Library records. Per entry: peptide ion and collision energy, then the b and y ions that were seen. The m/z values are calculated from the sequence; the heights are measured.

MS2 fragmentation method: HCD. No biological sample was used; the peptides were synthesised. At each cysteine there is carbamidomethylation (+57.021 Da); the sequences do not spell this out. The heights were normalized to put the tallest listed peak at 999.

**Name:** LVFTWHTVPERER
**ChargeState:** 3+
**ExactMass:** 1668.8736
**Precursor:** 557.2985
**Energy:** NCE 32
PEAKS
886.4741: 40 [y7]
785.4265: 20 [y6]
778.9020: 180 [y12(2+)]
729.3679: 999 [y11(2+)]
686.3580: 60 [y5]
655.8336: 310 [y10(2+)]
605.8164: 130 [b10(2+)]
605.3098: 220 [y9(2+)]
512.2701: 180 [y8(2+)]
460.2627: 30 [y3]
443.7407: 60 [y7(2+)]
343.6826: 20 [y5(2+)]
213.1598: 150 [b2]
175.1190: 60 [y1]

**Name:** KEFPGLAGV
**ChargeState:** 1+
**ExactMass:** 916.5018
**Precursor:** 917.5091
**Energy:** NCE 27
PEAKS
800.4301: 100 [b8]
789.4141: 20 [y8]
743.4086: 420 [b7]
672.3715: 310 [b6]
660.3715: 360 [y7]
559.2875: 40 [b5]
513.3031: 999 [y6]
502.2660: 20 [b4]
405.2133: 60 [b3]

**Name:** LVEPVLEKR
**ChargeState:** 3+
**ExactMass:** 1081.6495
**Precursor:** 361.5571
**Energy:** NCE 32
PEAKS
870.5043: 10 [y7]
741.4617: 529 [y6]
644.4090: 539 [y5]
545.3406: 999 [y4]
439.2551: 30 [b4]
432.2565: 519 [y3]
371.2345: 450 [y6(2+)]
342.2024: 40 [b3]
322.7081: 70 [y5(2+)]
303.2139: 609 [y2]
273.1739: 90 [y4(2+)]
213.1598: 160 [b2]
175.1190: 639 [y1]

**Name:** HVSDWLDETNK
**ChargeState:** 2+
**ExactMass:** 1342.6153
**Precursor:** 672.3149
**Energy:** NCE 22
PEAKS
1206.5637: 120 [y10]
1197.5171: 30 [b10]
1107.4952: 719 [y9]
1083.4741: 40 [b9]
1020.4633: 40 [y8]
982.4265: 50 [b8]
905.4363: 90 [y7]
853.3839: 120 [b7]
738.3569: 60 [b6]
719.3570: 50 [y6]
625.2729: 40 [b5]
606.2729: 60 [y5]
603.7855: 20 [y10(2+)]
491.2460: 160 [y4]
439.1936: 130 [b4]
362.2034: 80 [y3]
324.1666: 50 [b3]
261.1557: 70 [y2]
237.1346: 999 [b2]
147.1128: 40 [y1]